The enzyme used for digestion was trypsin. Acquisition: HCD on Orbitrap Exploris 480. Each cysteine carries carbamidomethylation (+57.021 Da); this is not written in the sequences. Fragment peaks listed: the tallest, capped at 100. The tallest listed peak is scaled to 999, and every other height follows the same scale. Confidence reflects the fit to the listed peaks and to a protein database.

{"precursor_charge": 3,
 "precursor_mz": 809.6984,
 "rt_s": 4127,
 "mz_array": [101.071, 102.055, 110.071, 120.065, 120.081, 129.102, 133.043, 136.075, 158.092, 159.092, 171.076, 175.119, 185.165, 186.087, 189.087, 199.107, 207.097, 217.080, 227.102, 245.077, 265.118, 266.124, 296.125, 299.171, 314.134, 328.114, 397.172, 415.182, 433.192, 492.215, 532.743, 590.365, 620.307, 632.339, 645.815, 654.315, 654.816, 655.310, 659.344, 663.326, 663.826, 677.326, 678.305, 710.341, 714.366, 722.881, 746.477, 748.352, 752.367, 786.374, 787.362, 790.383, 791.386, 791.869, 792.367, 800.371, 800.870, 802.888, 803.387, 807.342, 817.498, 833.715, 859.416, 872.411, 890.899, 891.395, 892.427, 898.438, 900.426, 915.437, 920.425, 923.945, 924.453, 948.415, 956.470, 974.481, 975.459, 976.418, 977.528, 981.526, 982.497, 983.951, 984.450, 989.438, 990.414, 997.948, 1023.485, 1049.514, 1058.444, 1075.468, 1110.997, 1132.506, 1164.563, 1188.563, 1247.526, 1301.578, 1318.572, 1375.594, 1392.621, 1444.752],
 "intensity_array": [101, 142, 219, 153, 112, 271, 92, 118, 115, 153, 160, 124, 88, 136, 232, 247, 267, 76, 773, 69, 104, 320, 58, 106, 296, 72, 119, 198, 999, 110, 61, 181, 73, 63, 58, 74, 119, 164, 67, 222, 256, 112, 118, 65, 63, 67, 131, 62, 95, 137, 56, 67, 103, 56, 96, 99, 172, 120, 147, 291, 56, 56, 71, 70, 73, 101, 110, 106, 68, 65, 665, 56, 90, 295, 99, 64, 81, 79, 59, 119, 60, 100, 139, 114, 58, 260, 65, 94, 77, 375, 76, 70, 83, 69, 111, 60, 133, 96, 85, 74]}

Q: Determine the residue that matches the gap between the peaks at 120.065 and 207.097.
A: That is a gap of 87.032, so it matches serine (S) (residue mass 87.032).

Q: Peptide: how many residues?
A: 22 residues.

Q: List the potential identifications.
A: AGHPEWELPDDAGKYNDVPEST
Est. probability: 0.99

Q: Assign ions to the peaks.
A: 120.065 y1, 207.097 y2, 433.192 y4, 266.124 b3, 492.215 b5, 678.305 b6, 807.342 b7, 920.425 b8, 1132.506 b10, 1247.526 b11, 1318.572 b12, 1375.594 b13, 890.899 b16(2+), 948.415 b17(2+), 997.948 b18(2+), 1110.997 b20(2+), 102.055 y1-H2O, 189.087 y2-H2O, 415.182 y4-H2O, 989.438 b18-NH3(2+), 101.071 a2, 892.427 a8, 296.125 int. PES-H2O, 314.134 int. PES, 328.114 int. PDD, 655.310 int. PEWEL, 110.071 immonium H, 136.075 immonium Y, 159.092 immonium W, 891.395 b16(2+) M+1

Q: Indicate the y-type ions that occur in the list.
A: y1, y2 and y4.

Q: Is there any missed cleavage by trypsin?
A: Uncut after K14; total 1.

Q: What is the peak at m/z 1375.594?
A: The ion observed at m/z 1375.594 is b13. It represents the first 13 residues (AGHPEWELPDDAG), charge 1+.

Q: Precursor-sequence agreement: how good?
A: The theoretical value, m/z 809.6960, yields a relative error of +2.9 ppm.